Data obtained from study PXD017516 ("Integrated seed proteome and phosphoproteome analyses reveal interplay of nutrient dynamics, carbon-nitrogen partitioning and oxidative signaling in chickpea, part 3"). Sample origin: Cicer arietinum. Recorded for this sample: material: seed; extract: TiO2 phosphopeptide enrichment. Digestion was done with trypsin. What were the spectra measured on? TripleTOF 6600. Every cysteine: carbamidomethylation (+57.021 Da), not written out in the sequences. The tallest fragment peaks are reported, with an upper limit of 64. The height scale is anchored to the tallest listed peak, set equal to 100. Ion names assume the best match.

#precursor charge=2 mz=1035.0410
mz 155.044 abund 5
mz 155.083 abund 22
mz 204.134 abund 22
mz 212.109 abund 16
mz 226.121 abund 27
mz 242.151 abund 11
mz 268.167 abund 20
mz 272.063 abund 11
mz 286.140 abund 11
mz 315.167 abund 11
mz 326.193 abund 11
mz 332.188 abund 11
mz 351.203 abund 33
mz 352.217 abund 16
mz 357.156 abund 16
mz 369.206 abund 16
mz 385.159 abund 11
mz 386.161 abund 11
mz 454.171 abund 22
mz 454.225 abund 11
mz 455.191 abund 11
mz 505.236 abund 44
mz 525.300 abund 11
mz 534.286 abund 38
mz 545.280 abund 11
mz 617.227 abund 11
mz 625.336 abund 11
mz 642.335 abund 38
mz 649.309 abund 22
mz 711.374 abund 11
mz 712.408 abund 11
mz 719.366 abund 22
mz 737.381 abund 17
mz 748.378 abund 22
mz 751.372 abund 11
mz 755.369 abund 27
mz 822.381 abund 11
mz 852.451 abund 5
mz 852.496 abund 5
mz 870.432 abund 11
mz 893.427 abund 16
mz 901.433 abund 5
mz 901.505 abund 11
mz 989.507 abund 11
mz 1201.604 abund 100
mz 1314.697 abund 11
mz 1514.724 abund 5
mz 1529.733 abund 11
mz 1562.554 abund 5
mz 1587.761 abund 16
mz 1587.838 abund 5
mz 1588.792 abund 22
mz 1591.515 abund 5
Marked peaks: {"y2 +GK": 204.134, "y3 +Q": 332.188, "y5 +TT": 534.286, "y6 +D": 649.309, "y7 +V": 748.378, "y9 +LQ": 989.507, "y11 +PD": 1201.604, "y12 +I": 1314.697, "y15 +GDT": 1587.761, "b2 +PG": 155.083, "b3 +L": 268.167, "b4 +T": 369.206, "y3-NH3": 315.167, "b4-H2O": 351.203, "b8-H2O": 737.381, "internal-IGD": 286.140, "internal-PDLQ": 454.225}
Hits:
1. PGLTIGDTIPDLQVDTTQGK 99%
PTMs: none
Monoisotopic mass: 2068.0688 Da
Mass error: -0.7 ppm
Share of listed intensity explained: 44%
Cleavages seen: 12 of 19
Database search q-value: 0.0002
Neutral mass: 2068.067 Da
Residues whose order the peaks leave open: P1-G2, G6-T8, P10-D11, L12-Q13, G19-K20